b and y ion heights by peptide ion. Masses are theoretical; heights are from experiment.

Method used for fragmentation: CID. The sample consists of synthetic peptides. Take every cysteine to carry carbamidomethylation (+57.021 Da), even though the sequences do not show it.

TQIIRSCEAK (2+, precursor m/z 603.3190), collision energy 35
594.255:999 (y5+)
1059.525:197 (b9+)
988.488:187 (b8+)
976.524:160 (y8+)
863.440:103 (y7+)
488.766:94 (y8++)
530.266:90 (b9++)
230.114:79 (b2+)
750.356:71 (y6+)
612.383:43 (b5+)
552.795:43 (y9++)
218.150:42 (y2+)
859.445:42 (b7+)
343.198:37 (b3+)
507.223:25 (y4+)
699.415:20 (b6+)
456.282:19 (b4+)
347.193:15 (y3+)
432.224:14 (y7++)
430.226:6 (b7++)
375.682:5 (y6++)
350.211:3 (b6++)
1104.583:3 (y9+)

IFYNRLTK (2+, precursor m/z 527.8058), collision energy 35
794.452:999 (y6+)
471.264:847 (y7++)
397.730:361 (y6++)
908.499:302 (b7+)
631.389:210 (y5+)
261.160:197 (b2+)
807.451:160 (b6+)
941.520:144 (y7+)
517.346:114 (y4+)
454.753:108 (b7++)
694.367:88 (b5+)
248.160:62 (y2+)
404.229:60 (b6++)
424.223:59 (b3+)
316.198:55 (y5++)
361.245:35 (y3+)
347.687:25 (b5++)
538.266:19 (b4+)
259.176:6 (y4++)
147.113:1 (y1+)

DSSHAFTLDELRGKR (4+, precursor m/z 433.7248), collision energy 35
510.611:999 (y13+++)
544.315:353 (y9++)
315.214:188 (y5++)
539.622:160 (y14+++)
329.530:93 (y8+++)
175.119:85 (y1+)
363.212:76 (y9+++)
373.659:56 (b7++)
203.066:53 (b2+)
412.235:42 (y10+++)
645.263:37 (b6+)
746.310:34 (b7+)
481.600:31 (y12+++)
653.367:25 (y11++)
291.835:24 (y7+++)
617.849:22 (y10++)
552.236:19 (b10++)
360.235:13 (y3+)
487.714:11 (b9++)
498.194:11 (b5+)
608.778:11 (b11++)
516.336:10 (y4+)
253.493:5 (y6+++)
519.927:4 (b14+++)
249.601:4 (b5++)
859.394:3 (b8+)
258.672:3 (y4++)
477.228:2 (b13+++)
458.221:2 (b12+++)
629.421:2 (y5+)
214.082:2 (b4++)
974.421:2 (b9+)
303.214:2 (y2+)
721.897:1 (y12++)
435.914:1 (y11+++)
210.478:1 (y5+++)
427.157:1 (b4+)
715.339:1 (b13++)
758.463:1 (y6+)
180.621:1 (y3++)
430.201:1 (b8++)
152.111:1 (y2++)
1103.464:1 (b10+)

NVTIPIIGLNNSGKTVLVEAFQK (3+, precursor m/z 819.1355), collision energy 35
1014.578:999 (y19++)
1121.644:488 (y21++)
1071.120:95 (y20++)
834.472:81 (y7+)
852.968:54 (y16++)
721.388:33 (y6+)
1017.583:33 (b20++)
982.065:31 (b19++)
751.471:30 (b7+)
1155.147:28 (b22++)
710.893:25 (y13++)
909.510:22 (y17++)
622.320:22 (y5+)
428.250:22 (b4+)
1091.118:21 (b21++)
917.543:19 (b18++)
767.915:17 (y14++)
868.009:16 (b17++)
1034.588:14 (y9+)
921.577:14 (b9+)
638.387:13 (b6+)
933.540:12 (y8+)
711.409:12 (b14++)
422.240:9 (y3+)
493.277:9 (y4+)
315.166:9 (b3+)
966.052:8 (y18++)
653.872:8 (y12++)
808.493:6 (b8+)
610.356:5 (y11++)
525.303:5 (b5+)
1035.620:4 (b10+)
824.457:3 (y15++)
1171.178:3 (y22++)
581.845:3 (y10++)
1219.704:2 (y11+)
275.171:2 (y2+)
1293.716:2 (b13+)
467.274:2 (y8++)
361.198:2 (y6++)
1236.695:2 (b12+)
517.798:1 (y9++)
1149.663:1 (b11+)
1420.779:1 (y13+)
1162.683:1 (y10+)
1421.811:1 (b14+)
1306.737:1 (y12+)

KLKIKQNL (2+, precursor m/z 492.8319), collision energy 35
743.477:999 (y6+)
427.285:858 (b7++)
856.561:760 (y7+)
615.382:526 (y5+)
428.784:344 (y7++)
502.298:333 (y4+)
611.460:294 (b5+)
370.263:293 (b6++)
370.281:293 (b3+)
242.186:271 (b2+)
739.519:170 (b6+)
372.242:162 (y6++)
374.203:111 (y3+)
246.145:107 (y2+)
306.234:19 (b5++)
853.562:12 (b7+)
308.195:2 (y5++)

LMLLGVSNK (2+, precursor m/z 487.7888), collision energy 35
730.446:999 (y7+)
504.278:618 (y5+)
245.132:375 (b2+)
617.362:370 (y6+)
358.216:300 (b3+)
471.300:248 (b4+)
627.390:168 (b6+)
348.188:155 (y3+)
365.727:65 (y7++)
447.256:65 (y4+)
861.486:46 (y8+)
528.321:37 (b5+)
261.156:36 (y2+)
714.422:31 (b7+)
431.247:22 (y8++)
828.465:13 (b8+)
147.113:12 (y1+)
309.184:2 (y6++)
224.132:1 (y4++)

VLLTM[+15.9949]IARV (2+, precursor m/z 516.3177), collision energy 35
457.778:999 (b8++)
458.309:999 (y4+)
410.241:201 (y7++)
819.476:171 (y7+)
274.187:111 (y2+)
706.392:109 (y6+)
213.160:97 (b2+)
466.784:84 (y8++)
345.224:62 (y3+)
758.448:49 (b7+)
605.344:47 (y5+)
427.292:46 (b4+)
326.244:42 (b3+)
303.176:37 (y5++)
914.549:32 (b8+)
687.411:27 (b6+)
574.327:21 (b5+)
932.560:11 (y8+)
229.658:4 (y4++)

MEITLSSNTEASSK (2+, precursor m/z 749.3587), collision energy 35
910.411:999 (y9+)
1124.543:389 (y11+)
823.379:357 (y8+)
1023.495:278 (y10+)
588.306:190 (b5+)
1237.627:144 (y12+)
736.347:133 (y7+)
475.222:132 (b4+)
619.317:132 (y12++)
261.090:126 (b2+)
374.174:112 (b3+)
675.338:84 (b6+)
622.304:76 (y6+)
392.214:67 (y4+)
1177.541:64 (b11+)
1106.503:62 (b10+)
321.177:59 (y3+)
521.257:42 (y5+)
1264.573:40 (b12+)
977.461:33 (b9+)
876.413:26 (b8+)
512.251:24 (y10++)
562.775:24 (y11++)
683.838:19 (y13++)
1351.605:16 (b13+)
234.145:15 (y2+)
762.370:15 (b7+)
1366.670:7 (y13+)
412.193:7 (y8++)
455.709:2 (y9++)

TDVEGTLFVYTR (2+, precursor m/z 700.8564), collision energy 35
685.367:999 (y5+)
956.520:701 (y8+)
439.230:687 (y3+)
538.298:445 (y4+)
798.451:440 (y6+)
592.819:432 (y10++)
1085.563:416 (y9+)
962.483:362 (b9+)
716.346:231 (b7+)
863.415:224 (b8+)
445.193:201 (b4+)
603.262:195 (b6+)
1125.546:157 (b10+)
899.499:157 (y7+)
276.167:129 (y2+)
316.150:122 (b3+)
1184.631:83 (y10+)
502.214:62 (b5+)
1226.594:57 (b11+)
217.082:37 (b2+)
543.285:29 (y9++)
650.333:20 (y11++)
450.253:12 (y7++)

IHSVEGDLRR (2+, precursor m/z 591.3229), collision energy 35
534.781:999 (y9++)
559.331:816 (y4+)
566.293:421 (b5+)
444.304:415 (y3+)
738.342:359 (b7+)
466.251:188 (y8++)
426.217:179 (b8++)
251.150:178 (b2+)
616.353:164 (y5+)
1007.527:159 (b9+)
745.395:156 (y6+)
931.496:142 (y8+)
504.267:134 (b9++)
175.119:132 (y1+)
338.182:95 (b3+)
437.251:78 (b4+)
844.464:77 (y7+)
369.674:72 (b7++)
623.315:65 (b6+)
373.201:51 (y6++)
312.161:47 (b6++)
422.735:45 (y7++)
331.220:39 (y2+)
1068.554:35 (y9+)
851.426:28 (b8+)
308.680:7 (y5++)

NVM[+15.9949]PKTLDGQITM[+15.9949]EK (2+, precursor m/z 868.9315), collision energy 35
822.403:999 (y7+)
1376.709:713 (y12+)
762.376:607 (y13++)
915.460:605 (b8+)
688.858:321 (y12++)
1151.561:254 (y10+)
937.430:200 (y8+)
811.910:188 (y14++)
524.238:183 (y4+)
1050.514:169 (y9+)
1213.625:134 (b11+)
361.154:124 (b3+)
800.433:118 (b7+)
637.323:100 (y5+)
640.332:89 (y11++)
687.349:84 (b6+)
423.191:83 (y3+)
765.381:83 (y6+)
1314.672:69 (b12+)
731.357:67 (b13++)
1590.750:62 (b14+)
1461.708:57 (b13+)
1523.744:45 (y13+)
1100.541:34 (b10+)
586.302:30 (b5+)
576.284:28 (y10++)
458.207:28 (b4+)
458.234:28 (b8++)
607.316:22 (b11++)
1279.656:22 (y11+)
276.155:18 (y2+)
469.218:16 (y8++)
550.774:14 (b10++)
972.482:12 (b9+)
1622.813:2 (y14+)

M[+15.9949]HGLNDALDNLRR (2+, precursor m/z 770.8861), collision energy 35
558.347:999 (y4+)
857.495:882 (y7+)
983.425:742 (b9+)
684.277:663 (b6+)
628.839:238 (y11++)
755.314:191 (b7+)
697.368:146 (y12++)
1366.653:120 (b12+)
569.250:97 (b5+)
285.102:83 (b2+)
429.251:79 (y7++)
673.374:73 (y5+)
455.207:58 (b4+)
342.123:51 (b3+)
342.642:51 (b6++)
972.522:48 (y8+)
868.398:45 (b8+)
600.328:45 (y10++)
786.458:37 (y6+)
444.304:33 (y3+)
1256.671:29 (y11+)
1097.468:25 (b10+)
1086.565:19 (y9+)
331.220:19 (y2+)
1199.649:18 (y10+)
1393.729:17 (y12+)
1210.552:16 (b11+)
549.238:15 (b10++)
378.161:3 (b7++)

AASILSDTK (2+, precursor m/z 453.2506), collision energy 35
763.420:999 (y7+)
563.304:887 (y5+)
248.160:419 (y2+)
382.213:266 (y7++)
343.198:211 (b4+)
676.388:200 (y6+)
230.114:150 (b3+)
363.187:142 (y3+)
143.081:125 (b2+)
658.341:97 (b7+)
543.314:75 (b6+)
759.388:31 (b8+)
417.732:26 (y8++)
147.113:19 (y1+)
834.457:14 (y8+)
338.697:12 (y6++)
282.155:3 (y5++)
450.219:2 (y4+)